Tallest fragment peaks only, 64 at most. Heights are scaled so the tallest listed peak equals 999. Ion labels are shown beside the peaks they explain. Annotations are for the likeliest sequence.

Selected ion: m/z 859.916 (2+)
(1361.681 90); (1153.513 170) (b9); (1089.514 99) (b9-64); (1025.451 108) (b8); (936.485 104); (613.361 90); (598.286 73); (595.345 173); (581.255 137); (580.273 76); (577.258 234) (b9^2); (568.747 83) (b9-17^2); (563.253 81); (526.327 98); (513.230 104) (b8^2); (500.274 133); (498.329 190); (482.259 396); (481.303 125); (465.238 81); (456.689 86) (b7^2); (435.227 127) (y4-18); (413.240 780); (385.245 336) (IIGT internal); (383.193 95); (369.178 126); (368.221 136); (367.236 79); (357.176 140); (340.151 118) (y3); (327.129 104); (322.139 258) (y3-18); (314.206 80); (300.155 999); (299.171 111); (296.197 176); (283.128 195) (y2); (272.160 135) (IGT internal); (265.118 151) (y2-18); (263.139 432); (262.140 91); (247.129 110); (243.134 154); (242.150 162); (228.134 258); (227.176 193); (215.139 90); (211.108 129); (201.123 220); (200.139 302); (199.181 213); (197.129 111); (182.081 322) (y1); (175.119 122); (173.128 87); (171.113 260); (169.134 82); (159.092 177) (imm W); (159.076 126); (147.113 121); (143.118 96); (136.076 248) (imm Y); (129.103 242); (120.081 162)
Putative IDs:
1. WM[Oxidation]HPSQELQIIGTY (confidence 75%)
Precursor neutral mass: 1717.817 Da

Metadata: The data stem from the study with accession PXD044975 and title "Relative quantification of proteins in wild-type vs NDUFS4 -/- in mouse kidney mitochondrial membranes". The sample was taken from Mus musculus. Protease for the digest: trypsin. Tandem mass spectra were obtained on Q Exactive HF by means of HCD fragmentation.